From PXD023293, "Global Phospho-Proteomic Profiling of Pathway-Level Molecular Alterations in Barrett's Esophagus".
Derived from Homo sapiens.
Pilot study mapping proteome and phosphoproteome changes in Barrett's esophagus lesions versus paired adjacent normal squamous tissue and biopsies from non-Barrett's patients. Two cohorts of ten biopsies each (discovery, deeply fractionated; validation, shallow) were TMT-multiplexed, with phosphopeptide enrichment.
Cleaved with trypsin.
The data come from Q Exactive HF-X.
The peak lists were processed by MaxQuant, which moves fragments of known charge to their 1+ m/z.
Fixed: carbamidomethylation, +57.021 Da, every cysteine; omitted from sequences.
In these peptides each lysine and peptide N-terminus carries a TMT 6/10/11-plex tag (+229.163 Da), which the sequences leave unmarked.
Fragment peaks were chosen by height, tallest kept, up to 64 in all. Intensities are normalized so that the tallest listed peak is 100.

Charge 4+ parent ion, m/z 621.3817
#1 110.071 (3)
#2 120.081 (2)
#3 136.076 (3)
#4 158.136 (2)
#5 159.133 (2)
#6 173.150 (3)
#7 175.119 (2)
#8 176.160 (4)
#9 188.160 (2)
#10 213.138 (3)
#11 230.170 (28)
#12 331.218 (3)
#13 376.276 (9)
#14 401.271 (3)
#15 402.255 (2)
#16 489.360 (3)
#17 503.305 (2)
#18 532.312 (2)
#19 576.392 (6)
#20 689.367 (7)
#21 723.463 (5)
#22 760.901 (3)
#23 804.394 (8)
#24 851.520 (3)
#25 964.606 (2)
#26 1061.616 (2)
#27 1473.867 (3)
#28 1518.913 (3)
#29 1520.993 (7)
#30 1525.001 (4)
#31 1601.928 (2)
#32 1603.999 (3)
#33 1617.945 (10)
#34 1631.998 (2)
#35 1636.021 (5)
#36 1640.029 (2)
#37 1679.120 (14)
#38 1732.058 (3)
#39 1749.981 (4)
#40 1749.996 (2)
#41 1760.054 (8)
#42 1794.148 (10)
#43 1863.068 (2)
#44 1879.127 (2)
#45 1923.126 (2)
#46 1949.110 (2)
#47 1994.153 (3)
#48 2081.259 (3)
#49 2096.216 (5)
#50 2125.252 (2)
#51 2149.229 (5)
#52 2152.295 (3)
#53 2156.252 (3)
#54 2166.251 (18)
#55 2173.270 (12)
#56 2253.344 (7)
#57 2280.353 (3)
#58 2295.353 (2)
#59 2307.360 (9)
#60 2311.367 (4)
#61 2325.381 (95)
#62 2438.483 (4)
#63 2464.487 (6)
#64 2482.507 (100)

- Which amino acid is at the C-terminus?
  That is lysine (K).

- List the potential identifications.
    TATADDKKLQFSLK [0.99]

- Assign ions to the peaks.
  imm. F = 120.081, whole tag = 230.170, b1 = 331.218, y1 = 376.276, b2 = 402.255, y2 = 489.360, b3 = 503.305, y3 = 576.392, b5 = 689.367, y4 = 723.463, b6 = 804.394, y5 = 851.520, y6 = 964.606, b8 = 1518.913, a9 = 1603.999, b9 = 1631.998, y8 = 1679.120, a10 = 1732.058, b10 = 1760.054, y9 = 1794.148, b12 = 1994.153, y12 = 2081.259, y13 = 2152.295, precursor = 2482.507

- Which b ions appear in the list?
  b1, b2, b3, b5, b6, b8, b9, b10 and b12.